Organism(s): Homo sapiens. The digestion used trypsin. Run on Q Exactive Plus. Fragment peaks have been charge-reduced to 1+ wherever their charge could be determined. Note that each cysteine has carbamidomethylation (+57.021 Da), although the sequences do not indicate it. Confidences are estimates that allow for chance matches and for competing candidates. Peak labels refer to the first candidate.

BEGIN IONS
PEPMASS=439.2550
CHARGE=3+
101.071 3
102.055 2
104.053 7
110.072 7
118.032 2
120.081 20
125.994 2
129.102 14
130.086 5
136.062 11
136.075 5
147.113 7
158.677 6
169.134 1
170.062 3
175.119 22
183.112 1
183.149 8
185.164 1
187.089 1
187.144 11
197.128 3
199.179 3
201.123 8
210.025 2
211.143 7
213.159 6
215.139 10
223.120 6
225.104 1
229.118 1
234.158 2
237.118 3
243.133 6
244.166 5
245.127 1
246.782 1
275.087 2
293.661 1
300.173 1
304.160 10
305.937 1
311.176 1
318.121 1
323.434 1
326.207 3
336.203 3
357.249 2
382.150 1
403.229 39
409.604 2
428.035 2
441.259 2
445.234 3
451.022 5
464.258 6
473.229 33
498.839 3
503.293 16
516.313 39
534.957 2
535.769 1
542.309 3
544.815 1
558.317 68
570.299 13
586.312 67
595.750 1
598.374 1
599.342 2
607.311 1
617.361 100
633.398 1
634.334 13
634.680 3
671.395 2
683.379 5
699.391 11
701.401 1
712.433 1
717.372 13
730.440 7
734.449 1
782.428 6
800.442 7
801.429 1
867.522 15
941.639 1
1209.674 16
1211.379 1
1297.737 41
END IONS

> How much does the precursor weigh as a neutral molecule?
(m/z − 1.00728) × 3 = 1314.743 Da.

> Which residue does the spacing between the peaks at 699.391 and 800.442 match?
The difference is 101.051, which corresponds to threonine (T), residue mass 101.048.

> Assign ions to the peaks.
102.055 [imm E]; 120.081 [b2-NH3++]; 175.119 [y1]; 185.164 [int LV-CO]; 187.144 [int LT-CO]; 197.128 [int LT-H2O]; 201.123 [int VE-CO]; 213.159 [int LV]; 215.139 [int LT]; 229.118 [int VE]; 237.118 [b4++]; 293.661 [b5++]; 304.160 [y2]; 403.229 [y3]; 445.234 [a4]; 473.229 [b4]; 516.313 [y4]; 558.317 [a5]; 586.312 [b5]; 617.361 [y5]; 699.391 [b6]; 712.433 [y6-H2O]; 730.440 [y6]; 782.428 [b7-H2O]; 800.442 [b7]

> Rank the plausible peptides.
VRGCILTLVER [0.99]

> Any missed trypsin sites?
1; cleavage was missed after R2.